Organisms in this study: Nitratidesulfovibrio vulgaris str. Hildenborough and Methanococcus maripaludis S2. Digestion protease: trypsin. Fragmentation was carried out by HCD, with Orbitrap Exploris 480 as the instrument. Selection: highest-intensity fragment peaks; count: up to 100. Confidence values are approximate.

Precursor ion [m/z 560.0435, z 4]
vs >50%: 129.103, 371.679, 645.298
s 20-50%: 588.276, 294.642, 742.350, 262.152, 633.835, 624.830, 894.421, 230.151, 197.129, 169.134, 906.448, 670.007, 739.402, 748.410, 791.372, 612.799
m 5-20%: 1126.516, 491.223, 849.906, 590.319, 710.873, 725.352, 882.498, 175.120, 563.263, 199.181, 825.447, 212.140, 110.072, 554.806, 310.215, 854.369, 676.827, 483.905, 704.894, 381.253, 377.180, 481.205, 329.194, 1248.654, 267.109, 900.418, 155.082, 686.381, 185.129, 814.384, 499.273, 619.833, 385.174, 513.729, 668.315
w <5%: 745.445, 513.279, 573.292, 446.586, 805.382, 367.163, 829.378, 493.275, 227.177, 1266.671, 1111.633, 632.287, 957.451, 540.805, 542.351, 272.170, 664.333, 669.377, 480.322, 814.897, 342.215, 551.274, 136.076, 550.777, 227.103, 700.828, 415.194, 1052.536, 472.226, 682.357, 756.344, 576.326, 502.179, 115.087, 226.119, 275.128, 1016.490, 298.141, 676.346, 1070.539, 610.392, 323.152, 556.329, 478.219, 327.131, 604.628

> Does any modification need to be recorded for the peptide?
The answer is no.

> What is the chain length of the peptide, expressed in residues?
Residue count: 21.

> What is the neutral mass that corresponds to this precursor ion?
In daltons, 2236.145, from (m/z − 1.00728) × 4.

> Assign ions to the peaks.
110.072 is immonium H, 155.082 is int PG, 169.134 is int PV-CO, 175.120 is y1, 185.129 is int IA, 197.129 is int PV, 212.140 is b2-H2O, 227.103 is int PE, 230.151 is b2, 262.152 is y2, 275.128 is int HH, 294.642 is y5++, 298.141 is int PEA, 310.215 is int PVI, 323.152 is y6++, 327.131 is int PND, 371.679 is y7++, 377.180 is y3, 381.253 is int PVIA, 385.174 is int PEAS, 415.194 is y8++, 446.586 is b12+++, 480.322 is int PVIAV, 481.205 is int PGPND, 491.223 is y4, 499.273 is b14+++, 556.329 is b10++, 588.276 is y5, 604.628 is y17+++, 610.392 is b6, 632.287 is y12++, 645.298 is y6, 669.377 is b12++, 670.007 is y19+++, 700.828 is y13++, 704.894 is b13++, 739.402 is b14-H2O++, 742.350 is y7, 748.410 is b14++, 756.344 is y14-NH3++, 805.382 is y15-H2O++, 814.384 is y15++, 825.447 is b16++, 829.378 is y8, 849.906 is y16++, 900.418 is y9, 906.448 is y17++, 1111.633 is b10, 1126.516 is y11

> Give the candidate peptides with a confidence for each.
TKPVIAVQHHPEASPGPNDSR (almost certain, 98%)

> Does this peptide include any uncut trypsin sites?
None present.